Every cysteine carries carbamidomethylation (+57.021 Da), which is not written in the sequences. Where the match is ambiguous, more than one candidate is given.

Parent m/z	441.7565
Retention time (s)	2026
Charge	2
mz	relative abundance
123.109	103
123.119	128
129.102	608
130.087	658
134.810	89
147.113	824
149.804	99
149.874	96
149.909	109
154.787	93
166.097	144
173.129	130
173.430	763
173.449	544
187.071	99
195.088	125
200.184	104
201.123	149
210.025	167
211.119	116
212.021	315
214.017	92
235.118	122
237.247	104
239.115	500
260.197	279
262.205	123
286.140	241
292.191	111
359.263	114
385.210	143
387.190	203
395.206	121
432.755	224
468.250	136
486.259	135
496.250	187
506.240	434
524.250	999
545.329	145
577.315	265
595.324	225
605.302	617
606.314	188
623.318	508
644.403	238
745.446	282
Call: HTVGEVIK, secure, 99%
Modifications: none; Chemical formula: C39H67N11O12; Precursor error: +1.6 ppm; Intensity explained: 66%; Backbone bonds with an ion: 7 of 7; From protein: Serine/threonine-protein kinase Nek1 (Nek1, P51954); Species: Mus musculus; Measured neutral mass: 881.498 Da; Residues the ladder does not order: none
Fragment matches: 129.102: y1-H2O | 130.087: y1-NH3 | 147.113: y1 | 173.129: internal-TV-CO | 187.071: internal-GE | 201.123: internal-TV | 211.119: a2 | 239.115: b2 | 260.197: y2 | 286.140: internal-VGE | 359.263: y3 | 385.210: internal-VGEV | 387.190: internal-TVGE | 395.206: b4 | 432.755: precursor-H2O++ | 496.250: a5 | 506.240: b5-H2O | 524.250: b5 | 545.329: y5 | 595.324: a6 | 605.302: b6-H2O | 623.318: b6 | 644.403: y6 | 745.446: y7

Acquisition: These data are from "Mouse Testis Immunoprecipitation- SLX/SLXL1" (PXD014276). The sample comes from Mus musculus. Experimental condition: material: testis lysate; treatment: SLX/SLXL1 antibody immunoprecipitation. The proteins underwent trypsin digestion. Fragmentation by HCD.